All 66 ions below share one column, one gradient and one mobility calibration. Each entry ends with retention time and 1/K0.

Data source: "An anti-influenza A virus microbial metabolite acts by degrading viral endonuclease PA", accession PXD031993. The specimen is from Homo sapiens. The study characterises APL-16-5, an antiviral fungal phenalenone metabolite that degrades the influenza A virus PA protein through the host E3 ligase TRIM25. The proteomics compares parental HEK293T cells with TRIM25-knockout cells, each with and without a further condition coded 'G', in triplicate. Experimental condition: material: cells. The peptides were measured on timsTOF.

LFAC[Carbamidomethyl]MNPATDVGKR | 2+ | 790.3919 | 37.5 min | 1.084
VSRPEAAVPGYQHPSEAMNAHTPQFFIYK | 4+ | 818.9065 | 49.6 min | 1.004
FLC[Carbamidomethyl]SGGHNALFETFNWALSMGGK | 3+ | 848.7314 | 85.3 min | 0.972
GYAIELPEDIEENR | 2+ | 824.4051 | 58.9 min | 1.069
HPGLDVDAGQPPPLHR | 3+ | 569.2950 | 28.5 min | 0.854
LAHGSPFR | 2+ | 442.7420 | 9.0 min | 0.862
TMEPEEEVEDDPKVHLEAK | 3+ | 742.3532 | 31.4 min | 0.975
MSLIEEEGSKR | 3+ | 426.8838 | 20.8 min | 0.768
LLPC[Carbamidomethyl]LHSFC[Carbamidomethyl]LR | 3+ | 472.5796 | 57.0 min | 0.765
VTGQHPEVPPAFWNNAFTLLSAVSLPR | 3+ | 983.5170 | 89.7 min | 1.116
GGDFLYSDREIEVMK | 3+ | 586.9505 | 50.4 min | 0.844
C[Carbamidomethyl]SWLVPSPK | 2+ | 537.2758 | 45.4 min | 0.868
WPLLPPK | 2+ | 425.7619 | 53.2 min | 0.774
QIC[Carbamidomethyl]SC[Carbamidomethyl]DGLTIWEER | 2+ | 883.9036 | 56.6 min | 1.087
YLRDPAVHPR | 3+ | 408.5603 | 9.7 min | 0.775
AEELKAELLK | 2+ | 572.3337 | 29.4 min | 0.938
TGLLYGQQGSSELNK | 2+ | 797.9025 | 27.5 min | 1.054
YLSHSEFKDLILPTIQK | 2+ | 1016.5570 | 57.6 min | 1.240
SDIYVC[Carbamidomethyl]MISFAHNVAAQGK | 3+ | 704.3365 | 76.5 min | 0.958
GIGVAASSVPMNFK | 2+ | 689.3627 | 52.2 min | 0.975
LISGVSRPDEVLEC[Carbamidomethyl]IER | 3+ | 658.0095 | 58.0 min | 0.867
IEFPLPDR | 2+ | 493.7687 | 53.1 min | 0.812
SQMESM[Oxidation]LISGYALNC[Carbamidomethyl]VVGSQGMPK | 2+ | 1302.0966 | 71.4 min | 1.327
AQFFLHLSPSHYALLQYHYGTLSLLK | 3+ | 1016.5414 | 77.1 min | 1.113
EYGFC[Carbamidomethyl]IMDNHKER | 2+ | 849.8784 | 31.8 min | 1.094
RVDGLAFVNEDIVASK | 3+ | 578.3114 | 54.7 min | 0.891
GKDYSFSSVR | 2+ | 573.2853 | 17.8 min | 0.900
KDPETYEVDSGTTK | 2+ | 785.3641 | 11.9 min | 1.023
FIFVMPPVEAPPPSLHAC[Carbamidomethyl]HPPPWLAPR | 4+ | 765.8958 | 80.3 min | 0.967
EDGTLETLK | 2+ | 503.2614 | 22.4 min | 0.844
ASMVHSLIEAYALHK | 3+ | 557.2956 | 52.6 min | 0.846
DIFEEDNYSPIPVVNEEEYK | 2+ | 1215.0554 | 73.9 min | 1.276
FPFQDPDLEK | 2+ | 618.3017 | 51.4 min | 0.937
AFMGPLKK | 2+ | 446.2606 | 20.7 min | 0.817
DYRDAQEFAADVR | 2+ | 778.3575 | 36.0 min | 1.037
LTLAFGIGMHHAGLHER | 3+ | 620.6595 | 42.9 min | 0.912
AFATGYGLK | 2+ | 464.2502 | 31.9 min | 0.824
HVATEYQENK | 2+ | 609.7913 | 7.2 min | 0.912
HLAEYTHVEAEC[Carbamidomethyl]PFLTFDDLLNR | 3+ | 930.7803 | 77.9 min | 1.013
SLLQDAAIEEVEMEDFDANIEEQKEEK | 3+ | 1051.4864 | 78.5 min | 1.073
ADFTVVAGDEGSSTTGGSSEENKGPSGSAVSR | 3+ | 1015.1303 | 30.7 min | 1.047
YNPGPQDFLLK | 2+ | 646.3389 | 56.8 min | 0.949
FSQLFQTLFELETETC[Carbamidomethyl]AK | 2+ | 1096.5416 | 89.2 min | 1.252
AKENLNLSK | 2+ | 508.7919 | 9.2 min | 0.852
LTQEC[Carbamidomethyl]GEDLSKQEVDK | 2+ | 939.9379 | 16.0 min | 1.198
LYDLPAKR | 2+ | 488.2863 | 18.8 min | 0.867
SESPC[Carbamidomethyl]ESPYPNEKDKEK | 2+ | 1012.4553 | 8.1 min | 1.147
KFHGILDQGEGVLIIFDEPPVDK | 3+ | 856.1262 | 78.8 min | 0.981
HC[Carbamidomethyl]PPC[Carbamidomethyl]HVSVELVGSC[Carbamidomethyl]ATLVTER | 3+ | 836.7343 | 44.8 min | 0.983
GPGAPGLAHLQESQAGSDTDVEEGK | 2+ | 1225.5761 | 31.0 min | 1.257
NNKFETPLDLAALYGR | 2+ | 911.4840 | 70.0 min | 1.134
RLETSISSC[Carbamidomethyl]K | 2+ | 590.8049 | 9.9 min | 0.927
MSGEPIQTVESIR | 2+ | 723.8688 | 44.1 min | 0.994
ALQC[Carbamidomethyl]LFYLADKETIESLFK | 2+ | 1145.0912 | 86.5 min | 1.325
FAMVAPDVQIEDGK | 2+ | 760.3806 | 55.6 min | 1.042
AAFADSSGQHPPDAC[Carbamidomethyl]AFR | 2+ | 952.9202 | 29.8 min | 1.164
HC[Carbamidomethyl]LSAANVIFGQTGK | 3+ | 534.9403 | 43.3 min | 0.872
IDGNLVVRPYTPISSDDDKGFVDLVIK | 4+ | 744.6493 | 74.2 min | 1.012
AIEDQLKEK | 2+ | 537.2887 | 13.4 min | 0.886
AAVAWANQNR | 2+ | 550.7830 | 19.7 min | 0.882
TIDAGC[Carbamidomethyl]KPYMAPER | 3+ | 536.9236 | 21.7 min | 0.825
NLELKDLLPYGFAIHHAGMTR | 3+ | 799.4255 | 69.7 min | 1.073
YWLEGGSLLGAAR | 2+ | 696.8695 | 67.0 min | 0.996
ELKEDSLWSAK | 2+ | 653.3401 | 32.3 min | 0.964
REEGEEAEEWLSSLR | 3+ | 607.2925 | 58.8 min | 0.885
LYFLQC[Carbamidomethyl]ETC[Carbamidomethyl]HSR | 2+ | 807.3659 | 38.0 min | 1.052